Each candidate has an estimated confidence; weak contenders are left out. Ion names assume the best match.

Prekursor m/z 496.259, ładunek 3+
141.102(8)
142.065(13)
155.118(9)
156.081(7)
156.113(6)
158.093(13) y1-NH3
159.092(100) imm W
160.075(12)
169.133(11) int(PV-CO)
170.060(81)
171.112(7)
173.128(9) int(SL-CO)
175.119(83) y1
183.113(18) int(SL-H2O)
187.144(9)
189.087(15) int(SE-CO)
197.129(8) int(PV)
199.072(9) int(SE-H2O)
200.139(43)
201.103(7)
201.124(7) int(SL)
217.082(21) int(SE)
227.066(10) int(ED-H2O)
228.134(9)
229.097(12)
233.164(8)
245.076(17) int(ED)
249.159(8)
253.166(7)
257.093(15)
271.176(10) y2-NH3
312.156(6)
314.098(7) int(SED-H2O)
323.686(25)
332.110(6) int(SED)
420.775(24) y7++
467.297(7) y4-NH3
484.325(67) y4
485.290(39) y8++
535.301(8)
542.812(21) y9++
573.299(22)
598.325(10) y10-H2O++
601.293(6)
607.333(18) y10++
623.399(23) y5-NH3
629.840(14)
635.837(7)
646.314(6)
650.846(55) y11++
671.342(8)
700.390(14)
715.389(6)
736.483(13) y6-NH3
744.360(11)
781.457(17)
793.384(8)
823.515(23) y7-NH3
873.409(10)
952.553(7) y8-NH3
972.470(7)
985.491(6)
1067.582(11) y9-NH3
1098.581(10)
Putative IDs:
* WSEDESLRPVLR	near certain
Elemental formula: C65H103N19O21; Explained intensity: 59%; Cleavages seen: 7 of 11; Protein: Phenylalanine--tRNA ligase alpha subunit (MMYC01_207074, A0A175VVS0); Location: 325-336; Species: Madurella mycetomatis; Specificity: one end was not made by the enzyme; Residues the ladder does not order: S6-R8, P9-L11

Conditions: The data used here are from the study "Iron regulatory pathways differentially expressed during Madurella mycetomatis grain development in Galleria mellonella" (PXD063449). The sample was taken from Madurella mycetomatis. The sample: strain: MM55; material: mycelia; treatment: iron limitation; time: 7 days; medium: iron-deplete yeast nitrogen base with glucose and glutamine, pH 6.5; extract: SDS lysate, FASP tryptic digest. Digestion enzyme: trypsin. MS/MS on Q Exactive, fragmentation by HCD.